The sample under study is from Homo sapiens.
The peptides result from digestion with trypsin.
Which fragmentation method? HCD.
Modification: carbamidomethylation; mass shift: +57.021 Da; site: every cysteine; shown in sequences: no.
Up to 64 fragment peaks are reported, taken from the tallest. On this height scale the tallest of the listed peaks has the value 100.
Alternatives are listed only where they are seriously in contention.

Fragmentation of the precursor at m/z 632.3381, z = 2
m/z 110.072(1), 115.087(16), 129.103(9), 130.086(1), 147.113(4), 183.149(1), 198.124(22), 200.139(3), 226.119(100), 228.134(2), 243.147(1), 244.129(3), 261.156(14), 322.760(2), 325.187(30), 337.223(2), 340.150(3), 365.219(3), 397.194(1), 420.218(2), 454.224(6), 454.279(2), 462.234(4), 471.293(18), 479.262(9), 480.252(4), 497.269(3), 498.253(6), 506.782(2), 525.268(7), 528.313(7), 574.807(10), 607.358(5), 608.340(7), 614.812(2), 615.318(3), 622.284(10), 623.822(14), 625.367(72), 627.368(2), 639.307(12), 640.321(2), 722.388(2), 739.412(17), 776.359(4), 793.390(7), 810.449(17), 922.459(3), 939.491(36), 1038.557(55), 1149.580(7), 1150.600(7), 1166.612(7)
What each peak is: 147.113 (y1), 261.156 (y2), 471.293 (y4), 528.313 (y5), 625.367 (y6), 739.412 (y7), 810.449 (y8), 939.491 (y9), 1038.557 (y10), 1166.612 (y11), 226.119 (b2), 325.187 (b3), 454.224 (b4), 525.268 (b5), 639.307 (b6), 793.390 (b8), 129.103 (y1-H2O), 130.086 (y1-NH3), 243.147 (y2-H2O), 244.129 (y2-NH3), 608.340 (y6-NH3), 722.388 (y7-NH3), 922.459 (y9-NH3), 1149.580 (y11-NH3), 574.807 (y11-H2O++), 622.284 (b6-NH3), 776.359 (b8-NH3), 198.124 (a2), 497.269 (a5), 623.822 (precursor-NH3++), 200.139 (internal QV-CO), 228.134 (internal QV), 365.219 (internal PGPL), 479.262 (internal PGPLN)
Peptide call: PQVEANPGPLNK (prob. 0.99)
Chemical formula: C55H90N16O18
Calculated mass: 1262.6619 Da
Precursor error: -0.2 ppm
Bonds covered: 10 of 11
Precursor neutral mass: 1262.662 Da